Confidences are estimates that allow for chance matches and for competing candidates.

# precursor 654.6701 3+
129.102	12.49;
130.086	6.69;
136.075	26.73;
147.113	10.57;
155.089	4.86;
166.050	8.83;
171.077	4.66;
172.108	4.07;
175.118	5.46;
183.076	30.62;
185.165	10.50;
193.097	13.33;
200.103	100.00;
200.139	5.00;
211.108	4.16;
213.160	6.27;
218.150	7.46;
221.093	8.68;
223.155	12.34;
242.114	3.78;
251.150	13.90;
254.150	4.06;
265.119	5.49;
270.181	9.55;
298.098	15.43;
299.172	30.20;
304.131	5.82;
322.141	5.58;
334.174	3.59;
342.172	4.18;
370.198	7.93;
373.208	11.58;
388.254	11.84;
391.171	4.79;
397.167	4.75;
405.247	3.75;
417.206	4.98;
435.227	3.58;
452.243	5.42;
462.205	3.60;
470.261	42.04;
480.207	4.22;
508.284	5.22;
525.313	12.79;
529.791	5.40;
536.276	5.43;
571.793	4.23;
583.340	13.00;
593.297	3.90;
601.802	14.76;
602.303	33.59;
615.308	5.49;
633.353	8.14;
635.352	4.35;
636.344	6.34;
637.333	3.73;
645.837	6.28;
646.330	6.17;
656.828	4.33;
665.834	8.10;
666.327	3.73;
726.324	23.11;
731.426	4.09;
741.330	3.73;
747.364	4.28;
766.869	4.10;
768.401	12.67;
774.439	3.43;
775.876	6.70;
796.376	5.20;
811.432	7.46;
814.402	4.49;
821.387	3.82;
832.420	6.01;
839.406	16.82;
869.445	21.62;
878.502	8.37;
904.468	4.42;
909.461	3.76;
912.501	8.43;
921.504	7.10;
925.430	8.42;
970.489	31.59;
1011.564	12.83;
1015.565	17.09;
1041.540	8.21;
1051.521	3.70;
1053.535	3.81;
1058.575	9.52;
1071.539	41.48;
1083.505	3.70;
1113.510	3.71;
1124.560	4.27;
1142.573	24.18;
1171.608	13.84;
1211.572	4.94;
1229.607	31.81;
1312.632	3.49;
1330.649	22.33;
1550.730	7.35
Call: AQVLGYTSATTTDQHGLAK 99%
PTMs: none | Matched intensity: 57% | Organism: Mus musculus
What each peak is:
147.113 → y1+
218.150 → y2+
388.254 → y4+
525.313 → y5+
768.401 → y7+
869.445 → y8+
435.227 → y8++
970.489 → y9+
1071.539 → y10+
536.276 → y10++
1142.573 → y11+
571.793 → y11++
1229.607 → y12+
615.308 → y12++
1330.649 → y13+
665.834 → y13++
747.364 → y14++
1550.730 → y15+
775.876 → y15++
832.420 → y16++
200.103 → b2+
299.172 → b3+
129.102 → y1-H2O+
130.086 → y1-NH3+
200.139 → y2-H2O+
508.284 → y5-NH3+
636.344 → y6-NH3+
1053.535 → y10-H2O+
1124.560 → y11-H2O+
1312.632 → y13-H2O+
656.828 → y13-H2O++
766.869 → y15-H2O++
183.076 → b2-NH3+
452.243 → b5-NH3+
172.108 → a2+
185.165 → int(VL-CO)
193.097 → int(GY-CO)
213.160 → int(VL)
221.093 → int(GY)
265.119 → int(YT)
270.181 → int(VLG)
304.131 → int(GYT-H2O)
322.141 → int(GYT)
334.174 → int(LGY)
136.075 → imm Y

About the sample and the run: Material from Mus musculus was analysed. Sample details: material: liver; extract: carbamyl-lysine peptide immunoenrichment. Proteins were proteolysed with trypsin. Instrument = Orbitrap Fusion Lumos; fragmentation = HCD.